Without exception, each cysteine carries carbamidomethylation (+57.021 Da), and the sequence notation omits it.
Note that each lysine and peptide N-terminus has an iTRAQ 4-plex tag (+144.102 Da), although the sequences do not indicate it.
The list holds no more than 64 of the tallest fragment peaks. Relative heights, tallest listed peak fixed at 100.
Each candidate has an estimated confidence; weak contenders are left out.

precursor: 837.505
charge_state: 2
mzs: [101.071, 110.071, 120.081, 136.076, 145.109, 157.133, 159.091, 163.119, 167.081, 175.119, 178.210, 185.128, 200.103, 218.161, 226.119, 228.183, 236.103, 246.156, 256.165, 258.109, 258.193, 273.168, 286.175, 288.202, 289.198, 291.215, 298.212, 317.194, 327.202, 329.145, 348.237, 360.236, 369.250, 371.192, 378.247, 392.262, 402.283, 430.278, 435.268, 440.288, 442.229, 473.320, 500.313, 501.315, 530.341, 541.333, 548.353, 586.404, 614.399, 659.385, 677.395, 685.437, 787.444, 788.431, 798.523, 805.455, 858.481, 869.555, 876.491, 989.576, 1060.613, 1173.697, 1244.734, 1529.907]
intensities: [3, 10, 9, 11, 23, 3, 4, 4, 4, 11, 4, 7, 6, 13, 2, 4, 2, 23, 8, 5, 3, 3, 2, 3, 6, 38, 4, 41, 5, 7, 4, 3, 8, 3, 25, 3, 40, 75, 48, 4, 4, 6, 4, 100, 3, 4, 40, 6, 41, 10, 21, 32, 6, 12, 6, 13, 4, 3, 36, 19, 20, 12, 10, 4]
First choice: TALALAIAQELGSK, probability 99%
Modified residues: only the fixed ones | Formula: C69[13C]6H132N18[15N]2O22 | Calculated mass: 1672.9967 Da | Bond coverage: 13 of 13 | From protein: RuvB-like 1 (Ruvbl1, P60122) | Position in protein: 77-90 | Organism: Mus musculus | Order not shown by the fragments: none
Annotation:
101.071  imm(Q)
145.109  whole tag
157.133  int AL-CO
185.128  int AL
200.103  int AQ
218.161  a1
246.156  b1
256.165  int ALA
258.109  int QE
289.198  a2
291.215  y1
298.212  int LAL
317.194  b2
329.145  int AQE
360.236  y2-H2O
369.250  int ALAL
371.192  int QEL
378.247  y2
402.283  a3
430.278  b3
435.268  y3
442.229  int IAQE
473.320  a4
501.315  b4
530.341  y4-H2O
548.353  y4
586.404  a5
614.399  b5
659.385  y5-H2O
677.395  y5
685.437  b6
787.444  y6-H2O
788.431  y6-NH3
798.523  b7
805.455  y6
858.481  y7-H2O
869.555  b8
876.491  y7
989.576  y8
1060.613  y9
1173.697  y10
1244.734  y11

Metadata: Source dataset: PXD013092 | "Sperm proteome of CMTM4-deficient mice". Species: Mus musculus. The sample: material: sperm; itraq mix: Cmtm4 knockout and wild type. The digesting enzyme was trypsin. MS instrument: Q Exactive.